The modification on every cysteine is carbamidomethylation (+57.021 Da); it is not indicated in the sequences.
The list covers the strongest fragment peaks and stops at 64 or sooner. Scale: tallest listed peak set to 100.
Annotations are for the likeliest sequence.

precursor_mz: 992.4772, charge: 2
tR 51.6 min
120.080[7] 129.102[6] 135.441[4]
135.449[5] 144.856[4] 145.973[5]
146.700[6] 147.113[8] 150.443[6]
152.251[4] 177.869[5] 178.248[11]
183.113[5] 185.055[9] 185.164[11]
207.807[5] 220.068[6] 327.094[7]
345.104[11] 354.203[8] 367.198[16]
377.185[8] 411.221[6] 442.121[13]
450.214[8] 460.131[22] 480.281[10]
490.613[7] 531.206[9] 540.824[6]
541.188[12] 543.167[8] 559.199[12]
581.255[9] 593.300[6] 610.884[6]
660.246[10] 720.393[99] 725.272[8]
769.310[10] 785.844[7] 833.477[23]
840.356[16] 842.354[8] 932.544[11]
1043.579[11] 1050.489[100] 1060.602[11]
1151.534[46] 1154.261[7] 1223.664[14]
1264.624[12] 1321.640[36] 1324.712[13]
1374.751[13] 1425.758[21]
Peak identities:
450.21  y4
581.26  y5 +M
769.31  y7 +GM
840.36  y8 +A
1050.49  y10 +PL
1151.53  y11 +T
1264.62  y12 +L
1321.64  y13 +G
411.22  b4-H2O
185.16  a2
Peptide matches:
  VIDTSM[+15.9949]GLTPLAGMMMGSR (confidence 90%)
Mods: oxidation on M6
Precursor mass error: +5.1 ppm
Intensity explained: 33%
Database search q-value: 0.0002
Protein's organism: Prevotella intermedia
Precursor neutral mass: 1982.940 Da
Residues the ladder does not order: V1-M6, P10-L11, G13-M14, M16-R19

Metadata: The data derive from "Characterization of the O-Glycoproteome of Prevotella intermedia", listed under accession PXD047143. Species: Prevotella intermedia ATCC 25611 = DSM 20706. Recorded for this sample: strain: ATCC 25611. Proteolysis: trypsin. Measured on Orbitrap Fusion Lumos.